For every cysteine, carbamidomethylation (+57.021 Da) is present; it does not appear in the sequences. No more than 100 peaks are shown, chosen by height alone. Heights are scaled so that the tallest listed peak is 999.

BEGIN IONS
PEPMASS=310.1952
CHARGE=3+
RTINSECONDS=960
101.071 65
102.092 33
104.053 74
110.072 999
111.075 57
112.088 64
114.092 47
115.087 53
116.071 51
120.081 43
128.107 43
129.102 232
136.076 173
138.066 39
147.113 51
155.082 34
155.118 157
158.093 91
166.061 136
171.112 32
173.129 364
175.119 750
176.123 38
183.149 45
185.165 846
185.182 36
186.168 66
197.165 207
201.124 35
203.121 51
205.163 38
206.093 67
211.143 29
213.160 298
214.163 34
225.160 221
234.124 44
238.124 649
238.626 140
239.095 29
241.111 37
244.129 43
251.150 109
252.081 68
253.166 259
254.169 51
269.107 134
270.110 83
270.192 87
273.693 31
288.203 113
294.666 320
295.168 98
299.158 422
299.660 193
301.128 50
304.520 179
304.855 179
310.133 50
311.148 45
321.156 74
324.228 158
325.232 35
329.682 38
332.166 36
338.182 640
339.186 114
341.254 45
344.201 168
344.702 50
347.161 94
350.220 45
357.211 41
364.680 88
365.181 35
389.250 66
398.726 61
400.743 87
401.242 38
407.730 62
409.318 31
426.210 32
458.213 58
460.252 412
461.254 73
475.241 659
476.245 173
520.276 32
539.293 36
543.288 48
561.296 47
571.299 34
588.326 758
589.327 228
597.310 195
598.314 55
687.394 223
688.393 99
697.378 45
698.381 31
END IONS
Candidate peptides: {"KIVIHYR": "confident"}
Elemental formula: C44H73N13O9
Calculated monoisotopic mass: 927.5654 Da
Precursor mass error: -1.8 ppm
Intensity explained: 63%
Cleavages seen: 6 of 6
From protein: Inter-alpha-trypsin inhibitor heavy chain H3 isoform X1 (LOC106565161, A0A1S3L906)
Protein's organism: Salmo salar
Stretches of unproven order: none
Identified fragments:
- 110.072: imm H
- 185.165: internal-IV-28
- 588.326: y4
- 175.119: y1
- 475.241: y3
- 238.124: y3^2
- 338.182: y2
- 294.666: y4^2
- 213.160: internal-IV
- 589.327: y4 iso1
- 687.394: y5
- 225.160: b2-17
- 304.520: precursor-17^3
- 304.855: precursor-17^3 iso1
- 476.245: y3 iso1
- 136.076: imm Y
- 344.201: y5^2
- 324.228: b3-17
- 238.626: y3^2 iso1
- 339.186: y2 iso1
- 251.150: internal-IH
- 688.393: y5 iso1
- 295.168: y4^2 iso1
- 158.093: y1-17
- 400.743: y6^2
- 321.156: y2-17
- 186.168: internal-IV-28 iso1
- 112.088: imm R-17
- 458.213: y3-17
- 111.075: imm H iso1
- 301.128: internal-HY
- 344.702: y5^2 iso1
- 350.220: internal-VIH
- 341.254: b3
- 401.242: y6^2 iso1
- 176.123: y1 iso1
- 325.232: b3-17 iso1
- 214.163: internal-IV iso1
- 571.299: y4-17

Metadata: This sample is of Salmo salar origin. Serum diluted in Tris/SDS buffer, reduced with DTT, FASP clean-up, iodoacetamide alkylation, trypsin digestion, C18 StageTip desalting; 60 min C18 nanoLC gradient, Q Exactive data-dependent top-12 HCD, label-free. The digestion used trypsin. The fragmentation method was HCD, and the measurements were made on Q Exactive.